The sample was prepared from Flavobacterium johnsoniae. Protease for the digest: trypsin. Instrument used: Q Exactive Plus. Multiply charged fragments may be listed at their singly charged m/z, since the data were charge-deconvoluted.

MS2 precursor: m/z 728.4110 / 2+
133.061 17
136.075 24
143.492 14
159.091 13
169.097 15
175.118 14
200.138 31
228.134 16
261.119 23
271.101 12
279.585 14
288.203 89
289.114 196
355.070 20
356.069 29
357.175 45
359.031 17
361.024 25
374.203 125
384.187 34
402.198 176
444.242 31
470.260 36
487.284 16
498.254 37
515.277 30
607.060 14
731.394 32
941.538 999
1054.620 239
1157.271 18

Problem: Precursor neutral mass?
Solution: 1454.807 Da = 2 × (m/z − 1.00728).

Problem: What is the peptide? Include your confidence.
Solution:
- SSNILPLTVQDLR (prob. 0.99)

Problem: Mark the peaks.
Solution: 175.118 is y1, 200.138 is int. NI-CO, 228.134 is int. NI, 261.119 is a3, 271.101 is b3-H2O, 288.203 is y2, 289.114 is b3, 357.175 is int. QDL, 374.203 is a4, 384.187 is b4-H2O, 402.198 is b4, 487.284 is a5, 498.254 is b5-NH3, 515.277 is b5, 731.394 is y6, 941.538 is y8, 1054.620 is y9

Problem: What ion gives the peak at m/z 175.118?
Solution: It is y1 at m/z 175.118: the last residue (R), charge 1+.